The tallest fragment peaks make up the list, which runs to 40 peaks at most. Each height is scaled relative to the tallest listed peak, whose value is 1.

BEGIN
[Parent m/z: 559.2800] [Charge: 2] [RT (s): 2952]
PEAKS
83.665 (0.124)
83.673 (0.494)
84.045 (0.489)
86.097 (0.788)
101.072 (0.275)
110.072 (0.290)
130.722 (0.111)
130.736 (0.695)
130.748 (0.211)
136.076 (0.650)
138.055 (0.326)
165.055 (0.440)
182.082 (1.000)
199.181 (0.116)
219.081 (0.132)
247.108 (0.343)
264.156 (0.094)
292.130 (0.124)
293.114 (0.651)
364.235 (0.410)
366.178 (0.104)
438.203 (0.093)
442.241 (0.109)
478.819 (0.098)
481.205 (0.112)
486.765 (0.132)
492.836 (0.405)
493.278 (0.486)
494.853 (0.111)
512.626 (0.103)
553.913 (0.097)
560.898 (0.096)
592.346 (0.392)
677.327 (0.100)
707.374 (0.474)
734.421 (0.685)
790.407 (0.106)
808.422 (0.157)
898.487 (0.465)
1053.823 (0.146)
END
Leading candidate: LLHEVDTQY
Confidence: 99%
Not ruled out: none close
Modified residues: none | Molecular formula: C50H76N12O17 | Theoretical neutral mass: 1116.5451 Da | Explained intensity: 54% | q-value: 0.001 | From protein: Cerebellar degeneration-related protein 2 (CDR2, Q01850) | Organism: Homo sapiens | Neutral mass: 1116.545 Da | Stretches of unproven order: L1-H3
Fragment annotation: 84.045: immonium E-H2O | 86.097: immonium L/I | 101.072: immonium Q | 110.072: immonium H | 136.076: immonium Y | 182.082: y1 | 199.181: a2 | 292.130: y2-H2O | 293.114: y2-NH3 | 364.235: b3 | 366.178: internal HEV | 481.205: internal HEVD | 493.278: b4 | 592.346: b5 | 707.374: b6 | 790.407: b7-H2O | 808.422: b7

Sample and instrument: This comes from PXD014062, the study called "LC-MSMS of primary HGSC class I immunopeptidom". The sample was prepared from Homo sapiens. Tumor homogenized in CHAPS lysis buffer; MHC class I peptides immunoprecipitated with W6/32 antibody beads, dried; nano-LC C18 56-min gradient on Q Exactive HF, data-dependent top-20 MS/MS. Recorded for this sample: material: ovarian tumor tissue; clinical group: high-grade serous ovarian carcinoma; extract: MHC class I immunoprecipitated peptides (W6/32). These are peptides measured without any protease digest. Note that the instrument was Q Exactive HF.